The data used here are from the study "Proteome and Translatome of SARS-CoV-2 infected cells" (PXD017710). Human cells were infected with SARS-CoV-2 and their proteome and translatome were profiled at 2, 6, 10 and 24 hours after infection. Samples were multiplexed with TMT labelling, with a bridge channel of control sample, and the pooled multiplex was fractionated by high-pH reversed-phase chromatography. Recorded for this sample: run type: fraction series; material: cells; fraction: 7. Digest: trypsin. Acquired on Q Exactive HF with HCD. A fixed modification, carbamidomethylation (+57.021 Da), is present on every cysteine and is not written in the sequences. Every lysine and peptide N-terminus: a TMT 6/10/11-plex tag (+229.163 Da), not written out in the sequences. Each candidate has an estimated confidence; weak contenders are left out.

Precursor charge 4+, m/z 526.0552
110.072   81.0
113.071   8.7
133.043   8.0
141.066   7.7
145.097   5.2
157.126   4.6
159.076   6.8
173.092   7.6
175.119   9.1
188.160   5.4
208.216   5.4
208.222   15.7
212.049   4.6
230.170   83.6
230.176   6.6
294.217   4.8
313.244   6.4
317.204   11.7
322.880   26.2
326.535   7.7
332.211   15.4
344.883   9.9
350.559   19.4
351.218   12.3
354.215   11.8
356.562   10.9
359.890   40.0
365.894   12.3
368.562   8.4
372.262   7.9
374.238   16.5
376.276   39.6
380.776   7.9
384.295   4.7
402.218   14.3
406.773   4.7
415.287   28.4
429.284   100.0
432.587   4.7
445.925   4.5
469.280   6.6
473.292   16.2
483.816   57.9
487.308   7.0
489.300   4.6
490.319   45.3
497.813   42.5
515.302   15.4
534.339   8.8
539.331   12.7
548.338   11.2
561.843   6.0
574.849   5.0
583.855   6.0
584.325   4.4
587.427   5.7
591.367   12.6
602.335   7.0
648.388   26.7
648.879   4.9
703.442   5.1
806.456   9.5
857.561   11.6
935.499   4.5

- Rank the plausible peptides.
  KVGNHTAEGTGTNK
Probability: 99%
Could also be: n/a

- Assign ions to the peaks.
  imm. H at 110.072 | int(GT-H2O) at 141.066 | int(TA-CO) at 145.097 | int(GT) at 159.076 | int(TA) at 173.092 | tag ion at 230.170 | b1²⁺ at 294.217 | b5³⁺ at 332.211 | b6³⁺ at 365.894 | b3²⁺ at 372.262 | y1 at 376.276 | b4²⁺ at 429.284 | b8³⁺ at 432.587 | y2-NH3 at 473.292 | b5-NH3²⁺ at 489.300 | y2 at 490.319 | b5²⁺ at 497.813 | b6-H2O²⁺ at 539.331 | b6²⁺ at 548.338 | b7-H2O²⁺ at 574.849 | b7²⁺ at 583.855 | b1 at 587.427 | y3 at 591.367 | y4 at 648.388 | y6 at 806.456 | b4 at 857.561 | y7 at 935.499

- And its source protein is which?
  Double-stranded RNA-binding protein Staufen homolog 1 (STAU1, O95793), residues 324 to 337.